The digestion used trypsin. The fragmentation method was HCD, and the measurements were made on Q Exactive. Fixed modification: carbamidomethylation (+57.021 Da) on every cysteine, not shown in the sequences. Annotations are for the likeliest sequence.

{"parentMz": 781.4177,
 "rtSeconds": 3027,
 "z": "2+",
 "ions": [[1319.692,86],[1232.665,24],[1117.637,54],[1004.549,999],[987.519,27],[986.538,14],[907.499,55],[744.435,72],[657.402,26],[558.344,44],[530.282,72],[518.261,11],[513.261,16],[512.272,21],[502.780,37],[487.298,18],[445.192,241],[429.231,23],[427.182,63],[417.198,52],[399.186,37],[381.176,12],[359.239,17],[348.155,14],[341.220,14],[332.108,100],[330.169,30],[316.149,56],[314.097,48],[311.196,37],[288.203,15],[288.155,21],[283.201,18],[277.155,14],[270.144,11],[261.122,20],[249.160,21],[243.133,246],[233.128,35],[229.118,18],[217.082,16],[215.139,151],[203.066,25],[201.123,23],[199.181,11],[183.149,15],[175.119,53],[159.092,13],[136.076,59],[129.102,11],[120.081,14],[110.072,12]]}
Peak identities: y9 = 1004.55 | b2 = 243.13 | b4 = 445.19 | a2 = 215.14 | internal ESD = 332.11 | y12 = 1319.69 | y7 = 744.44 | b4-H2O = 427.18 | immonium Y = 136.08 | internal SDI = 316.15 | y8 = 907.50 | y10 = 1117.64 | y1 = 175.12 | a4 = 417.20 | internal ESD-H2O = 314.10 | y9++ = 502.78 | internal PY-CO = 233.13 | b3 = 330.17 | y9-NH3 = 987.52 | y6 = 657.40 | internal SD = 203.07 | y11 = 1232.67 | internal DI-CO = 201.12 | internal PY = 261.12 | y4 = 487.30 | internal DI = 229.12 | y3 = 359.24 | internal ES = 217.08 | y2 = 288.20 | internal PYS = 348.16 | y9-H2O = 986.54 | internal PYSVA = 518.26
ID: IESDIPYSVAQALR
Estimated confidence: high, 99%
Modifications: none
Chemical formula: C69H112N18O23
Theoretical neutral mass: 1560.8148 Da
Error: +3.9 ppm
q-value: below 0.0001
Measured neutral mass: 1560.821 Da